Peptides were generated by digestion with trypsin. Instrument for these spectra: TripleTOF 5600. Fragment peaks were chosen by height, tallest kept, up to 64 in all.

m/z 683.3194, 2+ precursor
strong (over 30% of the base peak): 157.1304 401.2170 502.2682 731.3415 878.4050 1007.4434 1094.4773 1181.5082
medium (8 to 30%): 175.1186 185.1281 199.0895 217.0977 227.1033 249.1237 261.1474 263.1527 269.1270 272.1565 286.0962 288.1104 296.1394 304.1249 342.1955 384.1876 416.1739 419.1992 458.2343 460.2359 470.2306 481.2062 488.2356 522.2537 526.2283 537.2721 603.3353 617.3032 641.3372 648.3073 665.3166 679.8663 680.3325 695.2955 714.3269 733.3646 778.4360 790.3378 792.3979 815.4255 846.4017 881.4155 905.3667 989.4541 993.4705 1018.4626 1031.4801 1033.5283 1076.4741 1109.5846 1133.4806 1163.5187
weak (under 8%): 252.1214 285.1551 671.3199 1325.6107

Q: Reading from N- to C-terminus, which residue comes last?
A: R, arginine.

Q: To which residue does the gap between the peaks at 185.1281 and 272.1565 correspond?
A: Gap of 87.0284 observed, consistent with residue mass 87.0320 for serine (S).

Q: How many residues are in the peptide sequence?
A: 12 residues.

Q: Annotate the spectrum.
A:
- 175.1186: y1
- 401.2170: y3
- 502.2682: y4
- 731.3415: y6
- 878.4050: y7
- 1007.4434: y8
- 1094.4773: y9
- 1181.5082: y10
- 185.1281: b2
- 272.1565: b3
- 488.2356: b5
- 384.1876: y3-NH3
- 1076.4741: y9-H2O
- 1163.5187: y10-H2O
- 470.2306: b5-H2O
- 617.3032: b6-H2O
- 157.1304: a2
- 227.1033: internal PE

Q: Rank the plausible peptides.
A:
* ALSSEFNDTPER 0.99